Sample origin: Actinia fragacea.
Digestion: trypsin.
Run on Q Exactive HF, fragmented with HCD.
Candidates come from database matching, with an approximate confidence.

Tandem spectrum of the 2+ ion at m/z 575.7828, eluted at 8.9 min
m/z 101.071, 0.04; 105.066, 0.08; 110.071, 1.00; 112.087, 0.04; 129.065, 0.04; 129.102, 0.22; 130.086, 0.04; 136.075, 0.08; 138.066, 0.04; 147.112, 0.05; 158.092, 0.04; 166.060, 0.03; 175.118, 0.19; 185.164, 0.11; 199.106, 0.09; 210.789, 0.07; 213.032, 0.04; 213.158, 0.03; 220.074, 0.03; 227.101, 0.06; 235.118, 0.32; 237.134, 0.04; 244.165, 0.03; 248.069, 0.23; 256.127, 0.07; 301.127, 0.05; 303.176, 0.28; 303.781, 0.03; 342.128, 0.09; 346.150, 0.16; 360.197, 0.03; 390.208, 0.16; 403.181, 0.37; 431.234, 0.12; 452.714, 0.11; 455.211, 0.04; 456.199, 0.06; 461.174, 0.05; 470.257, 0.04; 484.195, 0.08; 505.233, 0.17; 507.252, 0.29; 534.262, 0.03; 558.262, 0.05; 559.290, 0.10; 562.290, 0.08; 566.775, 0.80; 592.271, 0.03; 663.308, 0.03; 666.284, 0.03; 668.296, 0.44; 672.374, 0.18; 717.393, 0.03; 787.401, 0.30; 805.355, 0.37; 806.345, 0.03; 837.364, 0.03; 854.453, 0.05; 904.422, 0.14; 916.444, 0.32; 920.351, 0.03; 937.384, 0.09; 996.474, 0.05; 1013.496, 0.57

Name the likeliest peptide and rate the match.
- HPEDLQAANR [very strong]

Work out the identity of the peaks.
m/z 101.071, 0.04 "immonium Q"; 105.066, 0.08 "n/a"; 110.071, 1.00 "immonium H"; 112.087, 0.04 "immonium R-NH3"; 129.065, 0.04 "n/a"; 129.102, 0.22 "n/a"; 130.086, 0.04 "n/a"; 136.075, 0.08 "n/a"; 138.066, 0.04 "n/a"; 147.112, 0.05 "n/a"; 158.092, 0.04 "y1-NH3"; 166.060, 0.03 "n/a"; 175.118, 0.19 "y1"; 185.164, 0.11 "n/a"; 199.106, 0.09 "int. PE-CO"; 210.789, 0.07 "n/a"; 213.032, 0.04 "n/a"; 213.158, 0.03 "n/a"; 220.074, 0.03 "n/a"; 227.101, 0.06 "int. PE"; 235.118, 0.32 "b2"; 237.134, 0.04 "n/a"; 244.165, 0.03 "n/a"; 248.069, 0.23 "n/a"; 256.127, 0.07 "n/a"; 301.127, 0.05 "n/a"; 303.176, 0.28 "n/a"; 303.781, 0.03 "n/a"; 342.128, 0.09 "int. PED"; 346.150, 0.16 "b3-H2O"; 360.197, 0.03 "y3"; 390.208, 0.16 "n/a"; 403.181, 0.37 "n/a"; 431.234, 0.12 "y4"; 452.714, 0.11 "n/a"; 455.211, 0.04 "int. PEDL"; 456.199, 0.06 "n/a"; 461.174, 0.05 "b4-H2O"; 470.257, 0.04 "n/a"; 484.195, 0.08 "n/a"; 505.233, 0.17 "n/a"; 507.252, 0.29 "y9^2"; 534.262, 0.03 "n/a"; 558.262, 0.05 "n/a"; 559.290, 0.10 "y5"; 562.290, 0.08 "n/a"; 566.775, 0.80 "prec-H2O^2"; 592.271, 0.03 "b5"; 663.308, 0.03 "n/a"; 666.284, 0.03 "n/a"; 668.296, 0.44 "n/a"; 672.374, 0.18 "y6"; 717.393, 0.03 "n/a"; 787.401, 0.30 "y7"; 805.355, 0.37 "n/a"; 806.345, 0.03 "n/a"; 837.364, 0.03 "n/a"; 854.453, 0.05 "n/a"; 904.422, 0.14 "n/a"; 916.444, 0.32 "y8"; 920.351, 0.03 "n/a"; 937.384, 0.09 "n/a"; 996.474, 0.05 "y9-NH3"; 1013.496, 0.57 "y9"